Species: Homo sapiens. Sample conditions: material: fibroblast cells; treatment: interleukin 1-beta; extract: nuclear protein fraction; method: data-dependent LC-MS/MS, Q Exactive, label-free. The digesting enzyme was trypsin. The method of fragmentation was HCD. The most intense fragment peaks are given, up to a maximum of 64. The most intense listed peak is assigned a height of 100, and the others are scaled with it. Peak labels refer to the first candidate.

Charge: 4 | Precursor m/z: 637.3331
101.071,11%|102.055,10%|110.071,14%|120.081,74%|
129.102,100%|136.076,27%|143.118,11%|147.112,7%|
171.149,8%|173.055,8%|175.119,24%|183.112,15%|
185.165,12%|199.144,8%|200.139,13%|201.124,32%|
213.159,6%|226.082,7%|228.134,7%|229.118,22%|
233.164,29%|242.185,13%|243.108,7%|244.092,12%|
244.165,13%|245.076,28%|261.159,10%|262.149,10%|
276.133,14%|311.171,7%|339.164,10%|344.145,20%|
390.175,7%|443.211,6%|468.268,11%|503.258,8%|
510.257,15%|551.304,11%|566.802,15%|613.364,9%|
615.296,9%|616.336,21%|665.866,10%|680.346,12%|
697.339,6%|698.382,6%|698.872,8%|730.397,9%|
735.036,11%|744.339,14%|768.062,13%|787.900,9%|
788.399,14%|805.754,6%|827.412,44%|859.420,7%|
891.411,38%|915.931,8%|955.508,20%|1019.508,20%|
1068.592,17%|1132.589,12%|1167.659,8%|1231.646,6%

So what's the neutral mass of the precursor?
2545.303 Da [(m/z − 1.00728) × 4].

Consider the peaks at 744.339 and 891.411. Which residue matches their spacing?
They sit 147.072 apart, and that matches phenylalanine (F) (residue mass 147.068).

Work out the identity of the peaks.
immonium Q at 101.071; immonium E at 102.055; immonium H at 110.071; immonium F at 120.081; y1 at 175.119; a2 at 233.164; internal DGA at 244.092; b2 at 261.159; internal DEV at 344.145; internal FQN at 390.175; internal DEVV at 443.211; y4 at 468.268; b4 at 503.258; y8++ at 510.257; y5-CH4SO at 551.304; y9++ at 566.802; y5 at 615.296; b5 at 616.336; y11++ at 665.866; y6-CH4SO at 680.346; y12++ at 730.397; y6 at 744.339; y13++ at 787.900; b7 at 788.399; y7-CH4SO at 827.412; b8 at 859.420; y7 at 891.411; y8-CH4SO at 955.508; y8 at 1019.508; y9-CH4SO at 1068.592; y9 at 1132.589; y10-CH4SO at 1167.659; y10 at 1231.646

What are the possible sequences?
1. IFQNLDGALDEVVLKFEM(ox)GHVR	0.99

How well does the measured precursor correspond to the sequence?
The deviation from the calculated m/z of 637.3323 is +1.3 ppm.

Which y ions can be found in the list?
y1, y4, y5, y6, y7, y8, y9, y10, y11, y12 and y13.

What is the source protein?
Procollagen-lysine,2-oxoglutarate 5-dioxygenase 1 (PLOD1, Q02809), residues 206 to 227.

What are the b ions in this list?
b2, b4, b5, b7 and b8.